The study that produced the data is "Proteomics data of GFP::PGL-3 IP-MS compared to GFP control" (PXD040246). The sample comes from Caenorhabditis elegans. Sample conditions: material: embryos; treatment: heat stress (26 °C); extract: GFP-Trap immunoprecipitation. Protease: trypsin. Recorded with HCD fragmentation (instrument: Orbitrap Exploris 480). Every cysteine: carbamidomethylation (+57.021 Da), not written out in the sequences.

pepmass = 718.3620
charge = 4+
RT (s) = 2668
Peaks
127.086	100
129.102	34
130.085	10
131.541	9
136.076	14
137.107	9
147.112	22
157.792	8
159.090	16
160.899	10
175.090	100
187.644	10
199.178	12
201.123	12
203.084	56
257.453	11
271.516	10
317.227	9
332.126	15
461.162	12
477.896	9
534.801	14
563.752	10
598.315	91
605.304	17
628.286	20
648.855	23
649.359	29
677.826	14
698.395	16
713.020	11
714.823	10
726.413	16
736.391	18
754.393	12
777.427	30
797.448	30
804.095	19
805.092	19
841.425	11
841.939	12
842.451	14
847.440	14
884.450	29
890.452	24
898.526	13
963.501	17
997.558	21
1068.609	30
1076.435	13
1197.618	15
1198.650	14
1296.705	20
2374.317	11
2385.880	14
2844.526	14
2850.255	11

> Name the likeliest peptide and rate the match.
AMEEWNGKELEGTVVEASLAKPPQEK (confident)

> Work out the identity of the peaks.
y1-18 = 129.102 | y1-17 = 130.085 | y1 = 147.112 | Imm-W = 159.090 | a2 = 175.090 | internal TV = 201.123 | b2 = 203.084 | b3 = 332.126 | b4 = 461.162 | y10^2 = 534.801 | y5 = 598.315 | y12^2 = 648.855 | y12^2 isotope = 649.359 | y13^2 = 698.395 | y6 = 726.413 | y15^2 = 777.427 | y7 = 797.448 | y22^3 = 804.095 | y16^2 = 841.939 | y9 = 997.558 | y10 = 1068.609 | y12 = 1296.705

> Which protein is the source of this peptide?
RRM domain-containing protein (hrpr-1, Q9NLD1), residues 426 to 451.